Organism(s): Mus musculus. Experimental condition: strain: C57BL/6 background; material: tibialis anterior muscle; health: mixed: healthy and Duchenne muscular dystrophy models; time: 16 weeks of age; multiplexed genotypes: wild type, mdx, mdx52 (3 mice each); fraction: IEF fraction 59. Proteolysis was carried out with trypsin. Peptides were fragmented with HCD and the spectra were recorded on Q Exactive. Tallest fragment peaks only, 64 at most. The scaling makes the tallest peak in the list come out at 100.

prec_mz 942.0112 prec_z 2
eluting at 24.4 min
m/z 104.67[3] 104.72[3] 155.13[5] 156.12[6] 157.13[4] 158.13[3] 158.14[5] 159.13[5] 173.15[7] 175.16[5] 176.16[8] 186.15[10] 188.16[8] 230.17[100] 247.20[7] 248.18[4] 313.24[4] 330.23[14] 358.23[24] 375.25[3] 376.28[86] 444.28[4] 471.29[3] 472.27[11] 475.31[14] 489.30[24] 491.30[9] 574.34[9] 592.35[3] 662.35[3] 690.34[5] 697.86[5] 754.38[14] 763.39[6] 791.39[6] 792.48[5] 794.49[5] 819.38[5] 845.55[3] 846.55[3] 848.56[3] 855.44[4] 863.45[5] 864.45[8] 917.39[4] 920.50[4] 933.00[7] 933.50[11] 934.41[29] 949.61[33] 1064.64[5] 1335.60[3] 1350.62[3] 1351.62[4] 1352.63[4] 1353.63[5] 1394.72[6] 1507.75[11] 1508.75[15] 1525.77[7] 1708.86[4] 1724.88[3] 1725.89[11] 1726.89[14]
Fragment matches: y1 +K[+229.1629] (376.28), y2 +D (491.30), y3 +K[+229.1629] (848.56), y4 +T (949.61), y4^2+ (475.31), y5 +D (1064.64), b1 +[+229.1629]-Q (358.23), b2 +N (472.27), b3 +W[+31.9898] (690.34), b4 +E (819.38), b5 +D (934.41), b8 +TK[+229.1629]D (1507.75), b8^2+ (754.38), y7-17 (1394.72), y7-17^2+ (697.86), b5-17 (917.39), a1 (330.23), a2 (444.28), a3 (662.35), a4 (791.39), parent-18^2+ (933.00), parent-17^2+ (933.50), internal DTK[+229.1629] (574.34), tag ion (230.17), b8 iso1 (1508.75)
Plausible peptides:
#1 [+229.1629]-QNW[+31.9898]EDTK[+229.1629]DK[+229.1629] (confidence 0.90)
Mods: a TMT 6/10/11-plex tag on the N-terminus, dioxidation on W3, a TMT 6/10/11-plex tag on K7 and a TMT 6/10/11-plex tag on K9
Molecular formula: C73[13C]12H134N17[15N]3O27
Theoretical neutral mass: 1882.0041 Da
Precursor mass error: +2.0 ppm
Backbone bonds with an ion: 8 of 8
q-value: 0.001
Observed mass: 1882.008 Da
Order not shown by the fragments: none